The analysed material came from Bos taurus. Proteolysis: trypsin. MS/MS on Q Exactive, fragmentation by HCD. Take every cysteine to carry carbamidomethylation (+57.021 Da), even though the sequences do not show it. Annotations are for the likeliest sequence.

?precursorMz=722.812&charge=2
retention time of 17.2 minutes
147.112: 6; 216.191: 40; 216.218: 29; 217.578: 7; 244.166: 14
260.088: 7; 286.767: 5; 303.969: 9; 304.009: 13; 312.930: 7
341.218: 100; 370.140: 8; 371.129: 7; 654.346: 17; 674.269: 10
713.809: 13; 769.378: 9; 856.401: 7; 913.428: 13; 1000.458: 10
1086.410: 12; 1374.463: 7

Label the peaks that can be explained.
  147.112 y1 +K
  244.166 y2 +P
  341.218 y3 +P
  654.346 y6 +PTD
  769.378 y7 +D
  856.401 y8 +S
  913.428 y9 +G
  1000.458 y10 +S
  370.140 b4-18
  713.809 prec-18(2+)
  260.088 int. GSD

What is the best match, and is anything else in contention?
QGSDGSGSDPTDPPK
Confidence: 0.99
Next best: n/a

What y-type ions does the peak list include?
y1, y2, y3, y6, y7, y8, y9 and y10.

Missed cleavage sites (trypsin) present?
No site was missed.

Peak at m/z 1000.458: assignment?
The peak at m/z 1000.458 is the ion y10, which here means the last 10 residues (SGSDPTDPPK), charge 1+.

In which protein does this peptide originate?
LOC514011 protein (LOC514011, A6QPL1), residues 51 to 65.